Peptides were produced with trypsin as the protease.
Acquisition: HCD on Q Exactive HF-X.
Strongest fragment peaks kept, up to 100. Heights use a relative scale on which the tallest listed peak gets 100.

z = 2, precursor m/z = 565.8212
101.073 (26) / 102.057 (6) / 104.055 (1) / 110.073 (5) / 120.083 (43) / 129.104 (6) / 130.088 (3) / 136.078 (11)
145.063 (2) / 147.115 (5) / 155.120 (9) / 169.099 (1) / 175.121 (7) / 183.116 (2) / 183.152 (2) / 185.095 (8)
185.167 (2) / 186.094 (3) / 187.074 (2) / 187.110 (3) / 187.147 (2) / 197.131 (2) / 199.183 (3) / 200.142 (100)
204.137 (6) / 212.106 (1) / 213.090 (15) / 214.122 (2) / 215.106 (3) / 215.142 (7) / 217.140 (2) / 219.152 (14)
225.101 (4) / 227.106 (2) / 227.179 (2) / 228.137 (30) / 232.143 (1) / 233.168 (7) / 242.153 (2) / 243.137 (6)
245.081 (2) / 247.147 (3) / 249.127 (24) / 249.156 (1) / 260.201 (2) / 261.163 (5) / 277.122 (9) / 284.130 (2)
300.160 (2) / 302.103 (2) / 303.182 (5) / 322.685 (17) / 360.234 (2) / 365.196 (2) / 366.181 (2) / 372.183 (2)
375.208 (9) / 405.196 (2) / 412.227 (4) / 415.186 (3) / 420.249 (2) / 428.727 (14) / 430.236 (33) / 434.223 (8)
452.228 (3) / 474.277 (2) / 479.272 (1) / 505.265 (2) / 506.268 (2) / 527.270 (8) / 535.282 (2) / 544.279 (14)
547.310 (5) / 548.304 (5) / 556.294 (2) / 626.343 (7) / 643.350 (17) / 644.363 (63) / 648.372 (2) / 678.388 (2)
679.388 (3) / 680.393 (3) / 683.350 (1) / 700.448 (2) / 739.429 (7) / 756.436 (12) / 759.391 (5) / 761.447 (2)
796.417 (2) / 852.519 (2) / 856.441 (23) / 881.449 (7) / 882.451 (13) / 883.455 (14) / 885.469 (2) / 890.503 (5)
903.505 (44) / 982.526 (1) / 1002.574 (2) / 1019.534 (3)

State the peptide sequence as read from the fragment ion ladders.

Neutral precursor mass: 1129.628 Da, from m/z 565.8212 at charge 2+.

y series, C-terminal end first, starting from the mass of water plus a proton (19.018):
y1 147.115: +128.097 = K
y2 204.137: +57.022 = G
y4 430.236: +226.099 = a gap that fits E + P (order open)
y5 544.279: +114.043 = N
y6 643.350: +99.071 = V
y7 756.436: +113.086 = L/I
y8 903.505: +147.069 = F
y9 1002.574: +99.069 = V
Mass difference, last y ion to MH+: 128.06 = a gap that fits Q, or A + G (order open)

b ladder, starting at 1.007 for a proton, read from the N-terminus:
b2 228.137: +227.130 = a gap that fits A + R, or L/I + N, or Q + V (order open)
b3 375.208: +147.071 = F

From these steps alone: {128.06}VFLVN{226.099}GK. Leu and Ile weigh the same, so both are written L.

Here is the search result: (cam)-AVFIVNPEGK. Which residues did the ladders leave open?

128.06: (cam)-A, 128.059 by calculation
226.099: PE, 226.095 by calculation
Peptide mass: 1129.613 Da (calculated).

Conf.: probable, 85%
Peak assignments:
ion	m/z
a2	200.142
y8	903.505
imm. F	120.083
y4	430.236
b2	228.137
a1	101.073
y6	643.350
y5	544.279
int VF-CO	219.152
y7	756.436
b3	375.208
int FI-CO	233.168
y1-H2O	129.104
y2	204.137
imm. E	102.057
y1	147.115
int FI	261.163
y4-H2O	412.227
int VF	247.147
y1-NH3	130.088
y2-NH3	187.110
int PE	227.106
int VFI	360.234
int EG	187.074
int VN	214.122
int FIVN	474.277
y9	1002.574
int PEG	284.130
int NP	212.106